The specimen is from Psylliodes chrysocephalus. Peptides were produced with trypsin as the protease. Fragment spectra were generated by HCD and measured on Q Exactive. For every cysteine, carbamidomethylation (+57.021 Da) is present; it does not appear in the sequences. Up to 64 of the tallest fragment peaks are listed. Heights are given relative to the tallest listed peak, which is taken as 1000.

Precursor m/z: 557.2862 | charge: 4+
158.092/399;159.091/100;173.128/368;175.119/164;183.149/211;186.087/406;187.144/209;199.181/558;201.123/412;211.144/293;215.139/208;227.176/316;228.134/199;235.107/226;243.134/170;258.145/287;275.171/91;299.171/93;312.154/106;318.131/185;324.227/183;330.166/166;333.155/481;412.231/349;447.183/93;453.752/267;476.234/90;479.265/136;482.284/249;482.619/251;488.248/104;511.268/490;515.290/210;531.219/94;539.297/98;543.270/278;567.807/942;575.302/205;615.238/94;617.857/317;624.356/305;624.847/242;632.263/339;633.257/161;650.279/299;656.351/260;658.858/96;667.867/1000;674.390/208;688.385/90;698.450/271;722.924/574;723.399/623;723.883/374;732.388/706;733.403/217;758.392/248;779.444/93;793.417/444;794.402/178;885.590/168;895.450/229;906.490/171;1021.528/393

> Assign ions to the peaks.
275.171 y(2), 412.231 y(3), 543.270 y(4), 656.351 y(5), 793.417 y(6), 906.490 y(7), 453.752 y(7)(2+), 1021.528 y(8), 511.268 y(8)(2+), 567.807 y(9)(2+), 624.356 y(10)(2+), 667.867 y(11)(2+), 732.388 y(12)(2+), 186.087 b(2), 333.155 b(3), 650.279 b(6), 258.145 y(2)-17, 658.858 y(11)-18(2+), 723.883 y(12)-17(2+), 895.450 y(15)-17(2+), 531.219 b(5)-18, 632.263 b(6)-18, 633.257 b(6)-17, 158.092 a(2), 173.128 int SL-28, 187.144 int TL-28, 199.181 int LI-28, 201.123 int SL, 215.139 int TL, 227.176 int LI, 235.107 int FS, 243.134 int LE, 312.154 int LES-18, 318.131 int SET, 330.166 int LES, 479.265 int IDLH

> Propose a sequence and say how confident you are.
NAFSETLESLIDLHLMHQK - confident

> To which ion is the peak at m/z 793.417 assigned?
At m/z 793.417 the ion is y(6), which denotes the last 6 residues (HLMHQK), charge 1+.